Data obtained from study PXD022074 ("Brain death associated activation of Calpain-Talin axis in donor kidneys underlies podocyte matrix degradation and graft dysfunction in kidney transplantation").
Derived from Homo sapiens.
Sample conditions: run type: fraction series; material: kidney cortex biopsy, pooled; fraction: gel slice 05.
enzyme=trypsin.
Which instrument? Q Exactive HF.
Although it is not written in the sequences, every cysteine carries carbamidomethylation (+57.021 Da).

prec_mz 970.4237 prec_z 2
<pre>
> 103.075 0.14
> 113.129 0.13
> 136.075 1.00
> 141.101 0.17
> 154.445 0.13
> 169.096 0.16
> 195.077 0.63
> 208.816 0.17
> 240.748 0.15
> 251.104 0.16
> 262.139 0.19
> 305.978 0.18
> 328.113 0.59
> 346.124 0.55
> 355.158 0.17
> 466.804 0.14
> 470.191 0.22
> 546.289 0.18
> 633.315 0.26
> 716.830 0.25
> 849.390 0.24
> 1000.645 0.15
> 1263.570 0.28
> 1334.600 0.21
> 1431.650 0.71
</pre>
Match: ETDYPAGEDLSESGQVDK (probable)
Precursor error: -0.1 ppm
Explained intensity: 66%
Backbone bonds with an ion: 8 of 17
Taxon: Homo sapiens
Residues whose order the peaks leave open: E1-D3, G7-L10, S11-E12, G14-V16, D17-K18
Explained peaks: immonium Y at 136.08, y14+ at 1431.65, b3-H2O+ at 328.11, b3+ at 346.12, y12+ at 1263.57, y6+ at 633.32, y8+ at 849.39, y13+ at 1334.60, y2+ at 262.14, y5+ at 546.29, int(PAGE) at 355.16, int(PA-CO) at 141.10, int(PA) at 169.10